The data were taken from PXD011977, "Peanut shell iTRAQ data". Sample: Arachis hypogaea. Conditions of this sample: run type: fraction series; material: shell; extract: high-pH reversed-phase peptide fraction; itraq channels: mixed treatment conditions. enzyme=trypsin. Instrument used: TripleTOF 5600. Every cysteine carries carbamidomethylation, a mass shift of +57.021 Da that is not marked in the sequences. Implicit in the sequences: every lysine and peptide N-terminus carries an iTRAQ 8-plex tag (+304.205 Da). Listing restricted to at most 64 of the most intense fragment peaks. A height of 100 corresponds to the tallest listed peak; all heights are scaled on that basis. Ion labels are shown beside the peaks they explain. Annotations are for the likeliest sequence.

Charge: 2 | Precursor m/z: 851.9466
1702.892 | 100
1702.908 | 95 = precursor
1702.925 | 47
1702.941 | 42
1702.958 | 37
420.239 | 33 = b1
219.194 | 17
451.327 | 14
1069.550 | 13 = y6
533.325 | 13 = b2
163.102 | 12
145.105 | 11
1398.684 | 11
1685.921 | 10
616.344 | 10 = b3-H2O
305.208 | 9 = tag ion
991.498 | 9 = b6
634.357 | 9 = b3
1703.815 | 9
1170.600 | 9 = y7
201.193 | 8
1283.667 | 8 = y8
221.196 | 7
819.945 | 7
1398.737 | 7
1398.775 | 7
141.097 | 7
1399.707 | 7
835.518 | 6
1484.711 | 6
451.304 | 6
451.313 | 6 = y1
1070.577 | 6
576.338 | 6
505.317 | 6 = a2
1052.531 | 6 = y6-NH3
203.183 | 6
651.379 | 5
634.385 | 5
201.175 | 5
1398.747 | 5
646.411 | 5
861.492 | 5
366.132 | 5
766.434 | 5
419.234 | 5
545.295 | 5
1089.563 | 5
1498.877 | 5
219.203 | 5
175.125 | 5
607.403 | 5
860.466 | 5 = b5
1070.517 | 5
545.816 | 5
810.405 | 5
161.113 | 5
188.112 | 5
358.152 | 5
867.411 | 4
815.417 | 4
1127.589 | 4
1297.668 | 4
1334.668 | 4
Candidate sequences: {"DITPEMFNK": "very high, 99%"}
Mods: only the fixed ones
Molecular formula: C62[13C]14H123N17[15N]2O22S
Theoretical neutral mass: 1701.9221 Da
Precursor mass error: -25.5 ppm
Share of listed intensity explained: 31%
Bonds covered: 6 of 8
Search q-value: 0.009
Observed mass: 1701.879 Da
Residues whose order the peaks leave open: P4-E5, F7-N8